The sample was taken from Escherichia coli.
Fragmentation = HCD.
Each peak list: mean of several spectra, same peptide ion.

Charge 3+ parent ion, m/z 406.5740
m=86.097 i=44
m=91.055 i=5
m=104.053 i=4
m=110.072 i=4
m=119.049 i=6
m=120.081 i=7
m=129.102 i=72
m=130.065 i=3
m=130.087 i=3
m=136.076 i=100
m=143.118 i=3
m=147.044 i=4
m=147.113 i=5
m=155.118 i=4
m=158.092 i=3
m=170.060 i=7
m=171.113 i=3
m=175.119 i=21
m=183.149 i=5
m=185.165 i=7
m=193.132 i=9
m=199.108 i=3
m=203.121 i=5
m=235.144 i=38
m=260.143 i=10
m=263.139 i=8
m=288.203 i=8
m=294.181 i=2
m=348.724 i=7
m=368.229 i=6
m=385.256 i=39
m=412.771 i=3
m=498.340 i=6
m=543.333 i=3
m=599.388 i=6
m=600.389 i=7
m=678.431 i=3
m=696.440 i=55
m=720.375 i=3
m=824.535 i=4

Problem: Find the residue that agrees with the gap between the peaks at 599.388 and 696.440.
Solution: Gap: 97.052 | Match: proline (P) | Residue mass: 97.053

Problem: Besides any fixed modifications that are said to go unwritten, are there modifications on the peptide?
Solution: None.

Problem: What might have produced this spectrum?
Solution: YVMKPTLPIR
Confidence: 0.99
Also possible: n/a

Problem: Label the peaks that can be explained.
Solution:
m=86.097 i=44 immonium L/I
m=91.055 i=5 unassigned
m=104.053 i=4 immonium M
m=110.072 i=4 unassigned
m=119.049 i=6 unassigned
m=120.081 i=7 unassigned
m=129.102 i=72 unassigned
m=130.065 i=3 unassigned
m=130.087 i=3 unassigned
m=136.076 i=100 immonium Y
m=143.118 i=3 unassigned
m=147.044 i=4 unassigned
m=147.113 i=5 unassigned
m=155.118 i=4 unassigned
m=158.092 i=3 y1-NH3
m=170.060 i=7 unassigned
m=171.113 i=3 int PT-CO
m=175.119 i=21 y1
m=183.149 i=5 unassigned
m=185.165 i=7 unassigned
m=193.132 i=9 y3^2
m=199.108 i=3 int PT
m=203.121 i=5 unassigned
m=235.144 i=38 a2
m=260.143 i=10 int MK
m=263.139 i=8 b2
m=288.203 i=8 y2
m=294.181 i=2 unassigned
m=348.724 i=7 y6^2
m=368.229 i=6 y3-NH3
m=385.256 i=39 y3
m=412.771 i=3 y7^2
m=498.340 i=6 y4
m=543.333 i=3 unassigned
m=599.388 i=6 y5
m=600.389 i=7 unassigned
m=678.431 i=3 y6-H2O
m=696.440 i=55 y6
m=720.375 i=3 b6
m=824.535 i=4 y7

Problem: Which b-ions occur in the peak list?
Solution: b2 and b6.